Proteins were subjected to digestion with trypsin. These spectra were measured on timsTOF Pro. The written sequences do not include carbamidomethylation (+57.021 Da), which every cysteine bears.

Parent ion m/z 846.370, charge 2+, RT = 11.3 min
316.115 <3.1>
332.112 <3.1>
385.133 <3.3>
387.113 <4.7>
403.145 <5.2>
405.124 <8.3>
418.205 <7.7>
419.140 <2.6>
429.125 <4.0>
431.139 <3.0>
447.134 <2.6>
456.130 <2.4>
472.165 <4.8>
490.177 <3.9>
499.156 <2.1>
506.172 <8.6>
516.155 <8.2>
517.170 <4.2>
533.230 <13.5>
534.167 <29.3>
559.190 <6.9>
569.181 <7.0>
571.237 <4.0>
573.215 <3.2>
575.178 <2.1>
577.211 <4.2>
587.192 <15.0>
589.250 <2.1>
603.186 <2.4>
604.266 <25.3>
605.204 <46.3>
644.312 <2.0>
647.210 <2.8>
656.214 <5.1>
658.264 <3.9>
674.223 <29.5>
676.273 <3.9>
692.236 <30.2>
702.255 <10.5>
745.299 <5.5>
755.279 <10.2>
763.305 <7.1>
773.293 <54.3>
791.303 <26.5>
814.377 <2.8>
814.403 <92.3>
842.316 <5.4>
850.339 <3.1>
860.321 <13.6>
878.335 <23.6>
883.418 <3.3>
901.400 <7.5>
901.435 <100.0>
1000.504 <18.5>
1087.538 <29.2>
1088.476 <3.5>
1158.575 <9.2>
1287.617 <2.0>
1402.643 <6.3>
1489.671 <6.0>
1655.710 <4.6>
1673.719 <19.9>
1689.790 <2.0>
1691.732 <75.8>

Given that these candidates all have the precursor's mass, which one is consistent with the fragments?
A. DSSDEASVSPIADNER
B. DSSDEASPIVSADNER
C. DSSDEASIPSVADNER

DSSDEASVSPIADNER, choice A. b and y ions with a match: 19 for A, 15 for B and 15 for C.

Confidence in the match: confident
Labelled peaks:
int. DEA: 316.12
b4-H2O: 387.11
int. SDEA: 403.15
b4: 405.12
y3: 418.21
int. SSDE: 419.14
a5: 506.17
b5-H2O: 516.16
y4: 533.23
b5: 534.17
a6: 577.21
b6-H2O: 587.19
y5: 604.27
b6: 605.20
y12 2+: 644.31
b7-H2O: 674.22
b7: 692.24
a8: 763.31
b8-H2O: 773.29
b8: 791.30
y7: 814.40
a9: 850.34
b9-H2O: 860.32
b9: 878.34
y8-H2O: 883.42
y8: 901.44
y9: 1000.50
y10: 1087.54
b11: 1088.48
y11: 1158.58
y12: 1287.62
y13: 1402.64
y14: 1489.67
precursor: 1691.73